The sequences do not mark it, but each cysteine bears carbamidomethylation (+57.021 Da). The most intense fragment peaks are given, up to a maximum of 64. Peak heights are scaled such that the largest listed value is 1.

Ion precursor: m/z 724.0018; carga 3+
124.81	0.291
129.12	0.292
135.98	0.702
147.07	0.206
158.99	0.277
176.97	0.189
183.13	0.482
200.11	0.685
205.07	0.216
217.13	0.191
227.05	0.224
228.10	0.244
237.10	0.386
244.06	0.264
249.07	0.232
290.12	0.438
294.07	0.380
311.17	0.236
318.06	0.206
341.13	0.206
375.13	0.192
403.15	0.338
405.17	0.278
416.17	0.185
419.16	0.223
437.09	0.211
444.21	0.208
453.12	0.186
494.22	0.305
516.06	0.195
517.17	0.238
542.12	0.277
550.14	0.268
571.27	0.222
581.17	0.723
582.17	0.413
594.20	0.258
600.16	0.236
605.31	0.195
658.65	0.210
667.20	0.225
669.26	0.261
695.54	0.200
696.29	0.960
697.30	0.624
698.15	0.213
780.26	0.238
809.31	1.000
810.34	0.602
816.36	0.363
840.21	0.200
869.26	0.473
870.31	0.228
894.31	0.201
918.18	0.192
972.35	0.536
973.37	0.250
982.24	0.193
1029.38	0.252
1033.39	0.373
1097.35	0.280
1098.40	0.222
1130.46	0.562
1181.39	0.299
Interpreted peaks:
| m/z | ion |
|---|---|
| 135.98 | Imm-Y |
| 147.07 | y1 |
| 158.99 | Imm-W |
| 176.97 | a2 |
| 205.07 | b2 |
| 290.12 | a3 |
| 294.07 | y2 |
| 318.06 | b3 |
| 405.17 | y7²⁺ or y3-H2O |
| 494.22 | y4 |
| 581.17 | y5 |
| 600.16 | b12²⁺ |
| 696.29 | y6 |
| 809.31 | y7 |
| 810.34 | y7+i |
| 869.26 | b9 |
| 870.31 | b9+i |
| 972.35 | y8 |
| 973.37 | y8+i |
| 982.24 | b10 |
| 1097.35 | b11 |
| 1098.40 | b11+i |
Best candidate: GM(ox)LWHGGGGLDTYLDSAEFK
Estimated confidence: confident, 99%
Modified residues: oxidation on M2
Intensity explained: 43%
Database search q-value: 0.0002
Protein match: CO2 hydration protein (Tery_0347, Q119K6)
Taxon: Trichodesmium erythraeum
Measured neutral mass: 2168.984 Da
Residues the ladder does not order: G1-M2, W4-G9, A17-E18

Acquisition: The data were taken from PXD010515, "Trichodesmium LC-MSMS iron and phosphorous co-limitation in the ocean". The origin of the sample is Trichodesmium erythraeum IMS101. The protein sample was treated with trypsin for digestion. The instrument was Orbitrap Fusion. MS2 resolution: low (0.5 m/z tolerance).